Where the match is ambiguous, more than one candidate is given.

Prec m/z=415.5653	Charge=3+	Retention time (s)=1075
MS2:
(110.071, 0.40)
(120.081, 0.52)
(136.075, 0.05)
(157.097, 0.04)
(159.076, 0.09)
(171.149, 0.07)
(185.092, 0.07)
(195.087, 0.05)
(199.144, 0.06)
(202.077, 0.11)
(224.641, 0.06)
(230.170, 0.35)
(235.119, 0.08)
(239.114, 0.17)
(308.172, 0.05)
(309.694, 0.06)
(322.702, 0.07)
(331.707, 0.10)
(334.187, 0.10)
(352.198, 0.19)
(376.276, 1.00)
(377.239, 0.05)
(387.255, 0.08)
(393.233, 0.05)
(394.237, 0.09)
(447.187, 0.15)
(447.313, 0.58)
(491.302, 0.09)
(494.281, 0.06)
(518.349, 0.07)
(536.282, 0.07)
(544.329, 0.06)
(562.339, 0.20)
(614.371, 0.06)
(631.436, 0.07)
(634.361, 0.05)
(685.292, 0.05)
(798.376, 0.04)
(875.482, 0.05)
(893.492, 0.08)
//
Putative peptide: LTHPSFDAK(+229.16)
Conf.: 0.99
Alternatives: n/a
PTMs: a TMT 6/10/11-plex tag on K9 | Molecular formula: C54[13C]4H90N13[15N]O16 | Precursor mass error: -1.8 ppm | Intensity explained: 73% | Backbone bonds with an ion: 5 of 8 | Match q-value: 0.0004 | Observed mass: 1243.674 Da
Assigned peaks:
376.276 y1
447.313 y2
120.081 F immonium
110.071 H immonium
230.170 cleaved tag
562.339 y3
352.198 b3
239.114 int TH
447.187 int PSFD
334.187 b3-H2O
893.492 y6
235.119 int HP
536.282 b5
185.092 int PS
544.329 y3-H2O
875.482 y6-H2O
798.376 b7
157.097 int PS-CO

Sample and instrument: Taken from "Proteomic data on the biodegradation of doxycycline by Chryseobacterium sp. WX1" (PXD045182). The sample is from Chryseobacterium sp. P567. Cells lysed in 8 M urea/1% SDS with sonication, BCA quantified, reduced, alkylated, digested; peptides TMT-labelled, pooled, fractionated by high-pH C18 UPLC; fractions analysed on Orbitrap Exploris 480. Recorded for this sample: strain: WX1; material: cells; time: 24 h; medium: doxycycline degradation medium. The digestion used trypsin. Fragmentation by HCD; spectra measured on Orbitrap Exploris 480.